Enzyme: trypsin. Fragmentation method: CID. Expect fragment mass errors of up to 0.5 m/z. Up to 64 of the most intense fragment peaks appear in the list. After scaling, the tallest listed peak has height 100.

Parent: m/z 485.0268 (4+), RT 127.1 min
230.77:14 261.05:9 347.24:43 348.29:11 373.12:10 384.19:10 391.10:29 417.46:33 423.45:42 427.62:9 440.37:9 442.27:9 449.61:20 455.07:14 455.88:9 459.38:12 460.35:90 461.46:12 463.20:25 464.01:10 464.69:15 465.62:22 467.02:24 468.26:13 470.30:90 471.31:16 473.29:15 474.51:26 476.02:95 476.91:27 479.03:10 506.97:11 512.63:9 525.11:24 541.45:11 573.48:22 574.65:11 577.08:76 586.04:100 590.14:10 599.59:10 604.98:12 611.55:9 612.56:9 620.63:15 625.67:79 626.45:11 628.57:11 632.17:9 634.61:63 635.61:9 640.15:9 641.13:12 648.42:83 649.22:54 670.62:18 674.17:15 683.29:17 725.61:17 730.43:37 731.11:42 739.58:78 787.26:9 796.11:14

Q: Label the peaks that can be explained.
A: 347.24 -> y3; 460.35 -> y4; 573.48 -> y5; 670.62 -> y6; 586.04 -> b10²⁺; 634.61 -> b11²⁺; 423.45 -> b11³⁺; 739.58 -> b13²⁺; 796.11 -> b14²⁺; 683.29 -> b6 or b12²⁺; 461.46 -> y4 iso1

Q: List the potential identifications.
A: ETHDTVIRFAPPLIISK
Certainty: high, 99%

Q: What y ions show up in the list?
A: y3, y4, y5 and y6.

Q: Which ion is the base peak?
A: m/z 586.04 represents b10²⁺, namely the first 10 residues (ETHDTVIRFA), charge 2+.

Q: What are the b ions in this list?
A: b10, b11, b13 and b14.